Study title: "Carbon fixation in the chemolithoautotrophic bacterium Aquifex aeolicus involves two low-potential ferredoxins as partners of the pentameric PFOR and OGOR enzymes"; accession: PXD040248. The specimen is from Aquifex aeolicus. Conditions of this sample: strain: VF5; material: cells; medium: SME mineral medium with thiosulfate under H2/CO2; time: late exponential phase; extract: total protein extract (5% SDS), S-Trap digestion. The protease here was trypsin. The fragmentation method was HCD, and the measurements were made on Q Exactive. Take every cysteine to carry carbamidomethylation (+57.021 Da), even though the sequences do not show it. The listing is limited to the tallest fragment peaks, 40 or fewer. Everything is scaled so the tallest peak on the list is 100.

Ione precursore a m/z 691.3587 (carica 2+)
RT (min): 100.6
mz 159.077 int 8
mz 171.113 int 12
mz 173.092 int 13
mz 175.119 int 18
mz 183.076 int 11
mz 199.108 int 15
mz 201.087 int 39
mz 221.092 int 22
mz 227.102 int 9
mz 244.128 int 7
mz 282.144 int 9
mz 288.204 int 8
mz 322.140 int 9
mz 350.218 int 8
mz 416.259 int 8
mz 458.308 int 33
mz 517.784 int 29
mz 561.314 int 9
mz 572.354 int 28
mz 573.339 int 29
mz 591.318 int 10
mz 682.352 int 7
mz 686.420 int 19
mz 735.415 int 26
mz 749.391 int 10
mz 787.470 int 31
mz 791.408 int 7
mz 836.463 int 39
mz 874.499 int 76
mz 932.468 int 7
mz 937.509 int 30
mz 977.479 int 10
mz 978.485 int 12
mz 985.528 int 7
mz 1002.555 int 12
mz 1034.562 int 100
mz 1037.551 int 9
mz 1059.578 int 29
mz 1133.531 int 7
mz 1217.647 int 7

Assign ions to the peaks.
175.119 -> y1 +R | 416.259 -> y3 +IQ | 572.354 -> y5 +GV | 735.415 -> y6 +Y | 836.463 -> y7 +T | 937.509 -> y8 +T | 1034.562 -> y9 +P | 517.784 -> y9^2 | 591.318 -> y10^2 +F | 201.087 -> b2 +EA | 183.076 -> b2-H2O | 173.092 -> a2 | 682.352 -> parent-H2O^2 | 171.113 -> internal PT-CO | 199.108 -> internal PT | 221.092 -> internal YG | 322.140 -> internal TYG

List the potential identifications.
EAFPTTYGVIQR (near certain)

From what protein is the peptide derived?
Flavin-dependent thymidylate synthase (thyX, O66883), residues 107 to 118.